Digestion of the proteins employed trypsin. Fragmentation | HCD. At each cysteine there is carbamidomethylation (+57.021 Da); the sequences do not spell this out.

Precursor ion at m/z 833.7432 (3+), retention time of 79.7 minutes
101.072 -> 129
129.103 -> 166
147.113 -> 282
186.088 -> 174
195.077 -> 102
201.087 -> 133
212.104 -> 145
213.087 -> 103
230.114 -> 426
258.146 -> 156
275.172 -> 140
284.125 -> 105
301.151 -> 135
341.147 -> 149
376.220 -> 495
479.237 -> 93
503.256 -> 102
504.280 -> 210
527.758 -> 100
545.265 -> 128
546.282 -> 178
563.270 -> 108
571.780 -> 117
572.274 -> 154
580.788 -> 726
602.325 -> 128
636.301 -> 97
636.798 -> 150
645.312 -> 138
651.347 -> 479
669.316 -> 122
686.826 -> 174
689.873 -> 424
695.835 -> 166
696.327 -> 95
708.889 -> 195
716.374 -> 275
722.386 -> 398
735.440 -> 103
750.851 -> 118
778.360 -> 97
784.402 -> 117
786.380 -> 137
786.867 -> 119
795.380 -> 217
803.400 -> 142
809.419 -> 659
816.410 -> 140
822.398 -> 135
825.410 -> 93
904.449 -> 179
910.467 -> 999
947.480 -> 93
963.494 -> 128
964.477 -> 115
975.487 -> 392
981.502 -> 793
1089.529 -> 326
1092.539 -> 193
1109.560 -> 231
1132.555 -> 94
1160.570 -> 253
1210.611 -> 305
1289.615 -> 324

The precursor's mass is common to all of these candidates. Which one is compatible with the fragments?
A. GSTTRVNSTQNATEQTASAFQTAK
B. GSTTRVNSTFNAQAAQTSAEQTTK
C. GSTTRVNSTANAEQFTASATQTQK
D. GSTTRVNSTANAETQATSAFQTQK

D, sequence GSTTRVNSTANAETQATSAFQTQK. Number of matched b and y ions: 6 for A, 6 for B, 17 for C and 25 for D.

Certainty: 0.99
Interpreted peaks:
* 147.113 = y(1)
* 275.172 = y(2)
* 376.220 = y(3)
* 504.280 = y(4)
* 651.347 = y(5)
* 722.386 = y(6)
* 809.419 = y(7)
* 910.467 = y(8)
* 981.502 = y(9)
* 1109.560 = y(10)
* 1210.611 = y(11)
* 503.256 = b(5)
* 602.325 = b(6)
* 716.374 = b(7)
* 803.400 = b(8)
* 904.449 = b(9)
* 975.487 = b(10)
* 1089.529 = b(11)
* 545.265 = b(11)++
* 1160.570 = b(12)
* 580.788 = b(12)++
* 1289.615 = b(13)
* 645.312 = b(13)++
* 695.835 = b(14)++
* 795.380 = b(16)++
* 129.103 = y(1)-H2O
* 258.146 = y(2)-NH3
* 963.494 = y(9)-H2O
* 964.477 = y(9)-NH3
* 1092.539 = y(10)-NH3
* 546.282 = y(10)-H2O++
* 786.380 = b(8)-NH3
* 479.237 = b(10)-H2O++
* 571.780 = b(12)-H2O++
* 572.274 = b(12)-NH3++
* 636.301 = b(13)-H2O++
* 636.798 = b(13)-NH3++
* 686.826 = b(14)-H2O++
* 750.851 = b(15)-H2O++
* 786.867 = b(16)-NH3++
* 186.088 = AN internal
* 201.087 = AE internal
* 212.104 = TQ-H2O internal
* 230.114 = TQ internal
* 301.151 = VNS internal
* 101.072 = imm(Q)